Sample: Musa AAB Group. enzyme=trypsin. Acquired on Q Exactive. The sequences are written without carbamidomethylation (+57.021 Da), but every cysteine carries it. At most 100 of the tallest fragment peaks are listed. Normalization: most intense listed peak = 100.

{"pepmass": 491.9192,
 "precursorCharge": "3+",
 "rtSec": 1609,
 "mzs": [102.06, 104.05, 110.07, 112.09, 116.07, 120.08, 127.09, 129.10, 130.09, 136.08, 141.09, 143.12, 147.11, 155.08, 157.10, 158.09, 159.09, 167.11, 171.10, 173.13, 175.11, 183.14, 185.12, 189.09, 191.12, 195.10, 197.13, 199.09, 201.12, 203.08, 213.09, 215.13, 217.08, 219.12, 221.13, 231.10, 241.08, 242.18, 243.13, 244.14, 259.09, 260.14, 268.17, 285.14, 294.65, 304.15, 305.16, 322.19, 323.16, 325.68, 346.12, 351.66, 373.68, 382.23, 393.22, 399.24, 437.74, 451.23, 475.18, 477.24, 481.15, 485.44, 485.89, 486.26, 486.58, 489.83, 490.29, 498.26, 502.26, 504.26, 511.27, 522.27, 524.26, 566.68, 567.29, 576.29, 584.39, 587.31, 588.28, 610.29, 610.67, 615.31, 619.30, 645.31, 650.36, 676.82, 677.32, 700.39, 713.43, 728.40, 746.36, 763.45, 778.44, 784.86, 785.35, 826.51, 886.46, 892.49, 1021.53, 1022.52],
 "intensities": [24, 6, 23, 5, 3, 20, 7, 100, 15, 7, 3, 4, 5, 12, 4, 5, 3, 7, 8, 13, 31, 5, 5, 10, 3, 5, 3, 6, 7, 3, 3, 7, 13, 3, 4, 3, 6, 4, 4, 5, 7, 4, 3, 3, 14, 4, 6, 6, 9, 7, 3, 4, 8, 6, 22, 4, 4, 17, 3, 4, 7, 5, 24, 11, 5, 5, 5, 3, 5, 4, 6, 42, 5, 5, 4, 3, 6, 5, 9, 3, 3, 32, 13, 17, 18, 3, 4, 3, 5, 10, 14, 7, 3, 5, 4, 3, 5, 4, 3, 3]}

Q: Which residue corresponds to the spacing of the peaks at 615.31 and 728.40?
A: They sit 113.09 apart, and that matches leucine or isoleucine (L/I) (residue mass 113.08).

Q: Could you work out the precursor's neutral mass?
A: 1472.736 Da, found by subtracting 1.00728 from the m/z and multiplying the difference by 3.

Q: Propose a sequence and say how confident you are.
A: RLESELTGHFER
ID confidence: 0.98
Alternative assignments: none in contention

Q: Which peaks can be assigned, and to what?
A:
102.06	imm. E
110.07	imm. H
112.09	imm. R-NH3
120.08	imm. F
127.09	b2-NH3++
158.09	y1-NH3+
191.12	b3-H2O++
294.65	y4++
323.16	y5++
346.12	internal ESE
373.68	y6++
399.24	b3+
451.23	y3+
486.26	b4+
587.31	a5+
588.28	y4+
615.31	b5+
645.31	y5+
700.39	a6+
728.40	b6+
746.36	y6+
886.46	b8+